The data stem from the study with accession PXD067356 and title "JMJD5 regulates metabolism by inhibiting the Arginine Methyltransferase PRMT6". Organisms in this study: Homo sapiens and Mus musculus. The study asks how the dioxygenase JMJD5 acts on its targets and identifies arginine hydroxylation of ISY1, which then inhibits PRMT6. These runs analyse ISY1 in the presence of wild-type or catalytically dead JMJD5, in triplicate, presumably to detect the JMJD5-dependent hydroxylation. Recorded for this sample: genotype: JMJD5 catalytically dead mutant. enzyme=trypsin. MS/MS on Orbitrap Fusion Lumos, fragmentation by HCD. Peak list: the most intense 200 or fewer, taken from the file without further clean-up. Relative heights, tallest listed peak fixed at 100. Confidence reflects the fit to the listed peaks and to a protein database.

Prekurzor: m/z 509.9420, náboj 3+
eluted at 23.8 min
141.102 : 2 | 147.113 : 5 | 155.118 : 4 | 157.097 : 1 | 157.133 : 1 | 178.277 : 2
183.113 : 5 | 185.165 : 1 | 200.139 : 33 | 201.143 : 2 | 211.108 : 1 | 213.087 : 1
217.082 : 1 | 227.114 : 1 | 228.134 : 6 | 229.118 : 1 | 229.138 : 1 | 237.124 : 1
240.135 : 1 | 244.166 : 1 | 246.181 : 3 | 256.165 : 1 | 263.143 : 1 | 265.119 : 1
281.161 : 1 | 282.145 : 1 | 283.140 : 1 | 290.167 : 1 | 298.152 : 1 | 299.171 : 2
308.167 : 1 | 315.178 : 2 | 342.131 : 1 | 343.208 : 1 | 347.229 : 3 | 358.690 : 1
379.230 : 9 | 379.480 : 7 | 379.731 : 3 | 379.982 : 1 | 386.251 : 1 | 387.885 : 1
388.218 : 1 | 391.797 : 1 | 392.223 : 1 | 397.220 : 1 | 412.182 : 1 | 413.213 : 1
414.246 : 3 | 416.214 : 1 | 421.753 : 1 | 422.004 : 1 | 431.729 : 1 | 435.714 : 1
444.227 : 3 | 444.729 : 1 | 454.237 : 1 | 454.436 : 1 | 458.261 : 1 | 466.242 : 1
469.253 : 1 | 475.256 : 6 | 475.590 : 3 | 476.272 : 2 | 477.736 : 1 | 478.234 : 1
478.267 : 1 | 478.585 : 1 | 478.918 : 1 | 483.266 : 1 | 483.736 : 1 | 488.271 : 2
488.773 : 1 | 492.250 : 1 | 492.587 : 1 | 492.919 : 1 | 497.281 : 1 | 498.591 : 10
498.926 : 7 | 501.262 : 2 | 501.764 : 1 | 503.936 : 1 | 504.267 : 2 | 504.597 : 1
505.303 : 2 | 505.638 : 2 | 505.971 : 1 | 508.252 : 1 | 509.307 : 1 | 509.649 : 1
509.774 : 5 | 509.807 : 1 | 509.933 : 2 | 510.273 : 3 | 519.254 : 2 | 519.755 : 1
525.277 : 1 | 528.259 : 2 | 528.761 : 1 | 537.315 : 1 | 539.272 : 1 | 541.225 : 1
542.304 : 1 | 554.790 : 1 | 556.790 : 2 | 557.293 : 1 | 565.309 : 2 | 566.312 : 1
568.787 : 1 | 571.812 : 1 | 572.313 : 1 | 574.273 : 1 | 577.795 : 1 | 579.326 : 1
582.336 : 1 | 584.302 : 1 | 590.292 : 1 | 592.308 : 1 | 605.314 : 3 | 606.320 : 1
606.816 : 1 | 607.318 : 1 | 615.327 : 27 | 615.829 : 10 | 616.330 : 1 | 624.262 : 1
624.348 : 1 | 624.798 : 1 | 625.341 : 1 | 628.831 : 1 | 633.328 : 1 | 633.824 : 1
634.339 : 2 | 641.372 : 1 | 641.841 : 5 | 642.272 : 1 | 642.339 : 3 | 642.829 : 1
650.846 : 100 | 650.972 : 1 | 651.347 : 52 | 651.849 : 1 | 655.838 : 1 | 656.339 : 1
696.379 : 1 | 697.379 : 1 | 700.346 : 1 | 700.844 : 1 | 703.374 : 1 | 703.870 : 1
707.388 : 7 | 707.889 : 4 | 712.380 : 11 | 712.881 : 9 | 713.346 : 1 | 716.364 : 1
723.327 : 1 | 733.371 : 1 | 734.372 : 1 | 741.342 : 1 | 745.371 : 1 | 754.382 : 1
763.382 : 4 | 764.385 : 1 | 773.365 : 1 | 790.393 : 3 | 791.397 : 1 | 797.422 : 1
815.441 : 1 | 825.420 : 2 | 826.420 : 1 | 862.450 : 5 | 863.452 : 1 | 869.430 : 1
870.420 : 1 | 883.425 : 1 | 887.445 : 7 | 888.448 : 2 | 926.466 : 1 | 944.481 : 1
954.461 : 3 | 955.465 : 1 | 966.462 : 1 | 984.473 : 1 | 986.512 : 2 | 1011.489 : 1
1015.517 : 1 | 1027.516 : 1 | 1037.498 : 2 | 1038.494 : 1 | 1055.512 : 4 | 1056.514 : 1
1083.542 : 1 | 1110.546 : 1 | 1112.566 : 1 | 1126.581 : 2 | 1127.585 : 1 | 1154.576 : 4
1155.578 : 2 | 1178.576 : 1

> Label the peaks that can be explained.
147.113 = y1 +K | 246.181 = y2 +V | 347.229 = y3 +T | 476.272 = y4 +E | 605.314 = y5 +E | 733.371 = y6 +Q | 790.393 = y7 +G | 887.445 = y8 +P | 444.227 = y8++ | 986.512 = y9 +V | 571.812 = y10++ +R | 615.327 = y11++ +S | 650.846 = y12++ +A | 707.388 = y13++ +L | 228.134 = b2 +NL | 299.171 = b3 +A | 542.304 = b5 +SR | 641.372 = b6 +V | 458.261 = y4-H2O | 773.365 = y7-NH3 | 869.430 = y8-H2O | 870.420 = y8-NH3 | 435.714 = y8-NH3++ | 641.841 = y12-H2O++ | 211.108 = b2-NH3 | 281.161 = b3-H2O | 282.145 = b3-NH3 | 525.277 = b5-NH3 | 263.143 = b5-NH3++ | 624.348 = b6-NH3 | 200.139 = a2 | 503.936 = precursor-H2O+++ | 504.267 = precursor-NH3+++ | 283.140 = internal PGQ | 315.178 = internal ASR | 343.208 = internal SRV | 412.182 = internal PGQE | 414.246 = internal ASRV | 541.225 = internal PGQEE | 642.272 = internal PGQEET | 201.143 = a2 M+1 | 229.138 = b2 M+1 | 444.729 = y8++ M+1 | 504.597 = precursor-NH3+++ M+1 | 572.313 = y10++ M+1 | 606.320 = y5 M+1 | 615.829 = y11++ M+1 | 616.330 = y11++ M+2 | 642.339 = y12-H2O++ M+1 | 651.347 = y12++ M+1 | 651.849 = y12++ M+2 | 707.889 = y13++ M+1 | 734.372 = y6 M+1 | 791.397 = y7 M+1 | 888.448 = y8 M+1

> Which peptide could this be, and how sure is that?
NLASRVPGQEETVK
Probability correct: 99%

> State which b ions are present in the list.
b2, b3, b5 and b6.